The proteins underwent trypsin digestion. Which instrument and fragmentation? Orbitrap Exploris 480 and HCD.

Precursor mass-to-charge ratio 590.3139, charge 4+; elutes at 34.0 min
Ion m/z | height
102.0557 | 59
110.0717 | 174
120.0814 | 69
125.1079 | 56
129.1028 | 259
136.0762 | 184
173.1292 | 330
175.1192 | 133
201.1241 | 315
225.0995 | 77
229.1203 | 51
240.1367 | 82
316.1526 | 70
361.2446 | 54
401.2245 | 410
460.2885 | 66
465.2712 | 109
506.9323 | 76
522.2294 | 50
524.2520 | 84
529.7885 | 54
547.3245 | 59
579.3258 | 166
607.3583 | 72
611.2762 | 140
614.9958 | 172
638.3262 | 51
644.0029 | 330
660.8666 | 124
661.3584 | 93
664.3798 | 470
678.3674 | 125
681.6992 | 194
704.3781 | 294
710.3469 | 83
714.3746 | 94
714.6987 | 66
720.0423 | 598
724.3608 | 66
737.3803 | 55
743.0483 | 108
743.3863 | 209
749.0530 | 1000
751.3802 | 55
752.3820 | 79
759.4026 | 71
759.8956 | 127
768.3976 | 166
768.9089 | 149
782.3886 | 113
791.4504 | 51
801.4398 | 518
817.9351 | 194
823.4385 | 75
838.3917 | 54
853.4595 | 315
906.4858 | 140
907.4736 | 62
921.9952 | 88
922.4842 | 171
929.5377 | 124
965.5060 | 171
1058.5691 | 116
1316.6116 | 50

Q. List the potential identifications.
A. {"LSDISHAVQSYVEKHGFSVVR": 0.99}

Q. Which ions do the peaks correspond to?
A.
102.0557 → imm. E
110.0717 → imm. H
120.0814 → imm. F
136.0762 → imm. Y
173.1292 → a2
175.1192 → y1
201.1241 → b2
225.0995 → internal SH
229.1203 → internal DI
316.1526 → b3
401.2245 → y7 2+
460.2885 → y4
465.2712 → y8 2+
529.7885 → y9 2+
579.3258 → y10 2+
607.3583 → y5
614.9958 → y16 3+
644.0029 → y17 3+
660.8666 → y11 2+
664.3798 → y6
681.6992 → y18 3+
704.3781 → y12 2+
720.0423 → y19 3+
724.3608 → b7
749.0530 → y20 3+
759.4026 → y13-H2O 2+
759.8956 → y13-NH3 2+
768.3976 → y13 2+
801.4398 → y7
817.9351 → y14 2+
823.4385 → b8
853.4595 → y15 2+
921.9952 → y16 2+
929.5377 → y8
965.5060 → y17 2+
1058.5691 → y9
Likely co-fragmented peptide: GSEDIMWTIK, 2+, precursor 590.29. Ions: y3 361.2446, y4 547.3245, y5 678.3674, y6 791.4504